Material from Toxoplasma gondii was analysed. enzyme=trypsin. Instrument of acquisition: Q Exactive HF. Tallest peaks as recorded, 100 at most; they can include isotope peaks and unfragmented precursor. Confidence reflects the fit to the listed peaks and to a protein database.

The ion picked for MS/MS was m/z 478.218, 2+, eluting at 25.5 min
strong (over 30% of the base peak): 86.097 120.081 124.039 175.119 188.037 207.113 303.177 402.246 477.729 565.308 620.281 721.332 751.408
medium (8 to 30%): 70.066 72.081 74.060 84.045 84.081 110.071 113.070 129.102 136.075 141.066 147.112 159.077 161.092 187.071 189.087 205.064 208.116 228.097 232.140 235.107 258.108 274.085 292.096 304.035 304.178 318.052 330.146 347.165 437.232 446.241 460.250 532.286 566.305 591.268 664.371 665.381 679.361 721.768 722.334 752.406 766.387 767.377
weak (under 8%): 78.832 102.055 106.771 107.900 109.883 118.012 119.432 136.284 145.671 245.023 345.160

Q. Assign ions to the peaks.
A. 175.119 y_1 +R; 347.165 y_3 +GD; 460.250 y_4 +L; 620.281 y_5 +C[Carbamidomethyl]; 721.332 y_6 +T; 235.107 b_2 +SF; 330.146 y_3-NH3; 591.268 b_5-H2O; 207.113 a_2; 74.060 imm. T; 86.097 imm. L/I; 120.081 imm. F; 208.116 a_2 13C; 722.334 y_6 13C

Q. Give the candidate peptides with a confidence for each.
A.
- SFTC[Carbamidomethyl]LGDR [99%]
Probably mixed in: GM[Oxidation]SVYGLGR, 2+, precursor 478.24. Ions: 205.064 b_2; 232.140 y_2; 292.096 b_3; 402.246 y_4; 565.308 y_5; 751.408 y_7